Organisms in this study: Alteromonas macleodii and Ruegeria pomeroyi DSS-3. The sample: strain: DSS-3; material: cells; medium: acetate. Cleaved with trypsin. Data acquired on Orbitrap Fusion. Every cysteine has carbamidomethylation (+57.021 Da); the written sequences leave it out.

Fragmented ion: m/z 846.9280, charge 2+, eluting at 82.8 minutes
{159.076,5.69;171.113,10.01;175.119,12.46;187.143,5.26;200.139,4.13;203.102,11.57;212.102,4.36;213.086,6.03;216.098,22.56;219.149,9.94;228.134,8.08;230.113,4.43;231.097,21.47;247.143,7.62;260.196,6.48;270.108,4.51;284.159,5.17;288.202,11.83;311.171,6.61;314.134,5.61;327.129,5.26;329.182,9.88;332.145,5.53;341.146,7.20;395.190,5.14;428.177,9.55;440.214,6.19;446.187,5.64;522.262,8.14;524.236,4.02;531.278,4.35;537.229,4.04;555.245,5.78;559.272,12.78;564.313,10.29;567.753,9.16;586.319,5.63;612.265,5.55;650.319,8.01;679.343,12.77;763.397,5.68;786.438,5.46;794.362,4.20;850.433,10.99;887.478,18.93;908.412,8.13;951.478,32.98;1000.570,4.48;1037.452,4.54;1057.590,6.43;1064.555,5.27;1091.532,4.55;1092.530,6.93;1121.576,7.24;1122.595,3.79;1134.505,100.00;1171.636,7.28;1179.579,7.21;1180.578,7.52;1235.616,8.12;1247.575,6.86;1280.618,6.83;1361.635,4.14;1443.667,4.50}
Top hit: VAGTENGITSLQM[Oxidation]DIK - 99%
Modifications: oxidation on M13
Calculated monoisotopic mass: 1691.8400 Da
Precursor error: +0.9 ppm
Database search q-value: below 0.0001
From protein: Polyribonucleotide nucleotidyltransferase (pnp, Q5LN23)
Protein positions: 499-514
Protein's organism: Ruegeria pomeroyi
Observed mass: 1691.841 Da
Residues whose order the peaks leave open: V1-A2, M13-D14, I15-K16
Fragment matches: y(8) (951.478), y(8)-CH4SO (887.478), y(7) (850.433), b(2) (171.113), b(4) (329.182), y(4) (522.262), y(11) (1235.616), b(3) (228.134), y(5) (650.319), y(11)-CH4SO (1171.636), y(10) (1121.576), b(4)-H2O (311.171), y(2) (260.196), y(10)-CH4SO (1057.590), b(5)-H2O (440.214), b(6)-NH3 (555.245), y(6) (763.397), y(5)-CH4SO (586.319), b(7)-NH3 (612.265), y(7)-CH4SO (786.438), y(9) (1064.555), y(9)-CH4SO (1000.570), int(AGT) (230.113), int(AGT-H2O) (212.102), a(3) (200.139)
Apparently also in the isolation window: TETNLPENDDFELR [z=2] - y(1) (175.119), b(2) (231.097), y(2) (288.202), b(3) (332.145), b(4) (446.187), b(5) (559.272), y(4) (564.313), y(5) (679.343), y(6) (794.362), y(7) (908.412), y(8) (1037.452), y(9) (1134.505), y(11) (1361.635)